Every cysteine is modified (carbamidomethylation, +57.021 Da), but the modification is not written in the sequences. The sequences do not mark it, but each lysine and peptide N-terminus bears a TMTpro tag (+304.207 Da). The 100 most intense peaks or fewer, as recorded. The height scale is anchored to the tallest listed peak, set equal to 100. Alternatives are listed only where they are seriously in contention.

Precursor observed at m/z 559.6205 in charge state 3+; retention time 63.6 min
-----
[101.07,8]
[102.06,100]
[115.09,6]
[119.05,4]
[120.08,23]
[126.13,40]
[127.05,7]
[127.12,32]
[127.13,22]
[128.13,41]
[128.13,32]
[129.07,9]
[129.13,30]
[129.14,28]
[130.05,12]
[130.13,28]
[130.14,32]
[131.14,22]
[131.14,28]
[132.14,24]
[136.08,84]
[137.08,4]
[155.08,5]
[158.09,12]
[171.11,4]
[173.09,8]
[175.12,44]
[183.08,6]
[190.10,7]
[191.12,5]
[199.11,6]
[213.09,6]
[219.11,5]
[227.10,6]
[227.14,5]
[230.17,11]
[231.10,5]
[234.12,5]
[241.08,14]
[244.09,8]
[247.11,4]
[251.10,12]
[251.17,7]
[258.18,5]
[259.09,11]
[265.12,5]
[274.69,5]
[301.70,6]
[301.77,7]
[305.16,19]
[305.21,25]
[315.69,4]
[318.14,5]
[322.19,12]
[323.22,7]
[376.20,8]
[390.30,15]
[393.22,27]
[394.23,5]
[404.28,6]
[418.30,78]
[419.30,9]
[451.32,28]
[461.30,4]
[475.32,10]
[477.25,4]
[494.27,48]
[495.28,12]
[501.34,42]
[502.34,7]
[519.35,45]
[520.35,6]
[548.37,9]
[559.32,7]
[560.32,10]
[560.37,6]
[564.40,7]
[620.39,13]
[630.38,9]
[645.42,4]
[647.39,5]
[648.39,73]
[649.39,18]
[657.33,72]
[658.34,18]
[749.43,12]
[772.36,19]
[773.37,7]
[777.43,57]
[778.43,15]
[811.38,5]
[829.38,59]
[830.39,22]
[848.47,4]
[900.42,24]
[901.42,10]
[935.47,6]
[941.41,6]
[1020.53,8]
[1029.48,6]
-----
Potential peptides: {"LTEEAGDYTAFR": "99%"}
Mods: only the fixed ones | Formula: C68[13C]7H114N16[15N]2O25 | Mass error: +1.1 ppm | Cleavages seen: 11 of 11 | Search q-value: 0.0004 | Neutral mass: 1675.840 Da | Order not shown by the fragments: none
Annotated peaks: 175.12: y1 | 322.19: y2 | 393.22: y3 | 494.27: y4 | 657.33: y5 | 772.36: y6 | 829.38: y7 | 900.42: y8 | 418.30: b1 | 519.35: b2 | 648.39: b3 | 777.43: b4 | 848.47: b5 | 158.09: y1-NH3 | 305.16: y2-NH3 | 376.20: y3-NH3 | 477.25: y4-NH3 | 811.38: y7-H2O | 501.34: b2-H2O | 630.38: b3-H2O | 390.30: a1 | 620.39: a3 | 749.43: a4 | 101.07: internal AG-CO | 129.07: internal AG | 155.08: internal TA-H2O | 173.09: internal TA | 191.12: internal AF-CO | 213.09: internal TE-H2O | 219.11: internal AF | 231.10: internal TE | 241.08: internal EE-H2O | 244.09: internal AGD | 247.11: internal YT-H2O | 259.09: internal EE | 265.12: internal YT | 102.06: immonium E | 120.08: immonium F | 136.08: immonium Y | 305.21: whole tag | 126.13: tag reporter | 127.12: tag reporter | 127.13: tag reporter | 128.13: tag reporter | 128.13: tag reporter | 129.13: tag reporter | 129.14: tag reporter | 130.13: tag reporter | 130.14: tag reporter | 131.14: tag reporter | 131.14: tag reporter | 132.14: tag reporter | 137.08: immonium Y+i | 394.23: y3+i | 419.30: b1+i | 495.28: y4+i | 502.34: b2-H2O+i | 520.35: b2+i | 649.39: b3+i | 658.34: y5+i | 773.37: y6+i | 778.43: b4+i | 830.39: y7+i | 901.42: y8+i

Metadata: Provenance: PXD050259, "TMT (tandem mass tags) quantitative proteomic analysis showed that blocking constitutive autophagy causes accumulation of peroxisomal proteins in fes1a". Sample from Arabidopsis thaliana. Sample conditions: material: seedlings; medium: MS solid medium. The proteins had been digested by trypsin. Mass spectrometer Q Exactive HF, fragmentation HCD.